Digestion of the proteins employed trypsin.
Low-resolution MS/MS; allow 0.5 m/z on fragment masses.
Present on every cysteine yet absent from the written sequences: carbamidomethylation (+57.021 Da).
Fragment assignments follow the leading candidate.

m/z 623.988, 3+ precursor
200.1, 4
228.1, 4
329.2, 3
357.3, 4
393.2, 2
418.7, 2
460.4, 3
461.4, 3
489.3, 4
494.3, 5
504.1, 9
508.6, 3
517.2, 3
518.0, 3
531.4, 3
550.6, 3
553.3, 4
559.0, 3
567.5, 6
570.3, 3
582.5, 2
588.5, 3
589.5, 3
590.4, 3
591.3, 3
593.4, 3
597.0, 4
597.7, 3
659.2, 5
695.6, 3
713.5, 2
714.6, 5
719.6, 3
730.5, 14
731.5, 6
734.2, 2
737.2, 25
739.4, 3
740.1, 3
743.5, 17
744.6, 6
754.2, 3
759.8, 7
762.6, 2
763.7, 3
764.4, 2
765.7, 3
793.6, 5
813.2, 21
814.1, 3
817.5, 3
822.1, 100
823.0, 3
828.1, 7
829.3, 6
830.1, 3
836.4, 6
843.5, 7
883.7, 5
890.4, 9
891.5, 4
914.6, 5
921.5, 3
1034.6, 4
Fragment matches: 822.1 -> y15²⁺ | 737.2 -> y13²⁺ or y6 | 813.2 -> y15-H2O²⁺ | 730.5 -> b14-H2O²⁺ | 836.4 -> y7 | 793.6 -> y14²⁺ | 228.1 -> b2 | 1034.6 -> b10 | 921.5 -> b9 | 393.2 -> y3
Candidate: NIGIIDHGTIVENTSMR
How sure: 99%
PTMs: none | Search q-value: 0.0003 | Order not fixed by the main ion series: N1-I2, I4-T9, V11-T14, S15-R17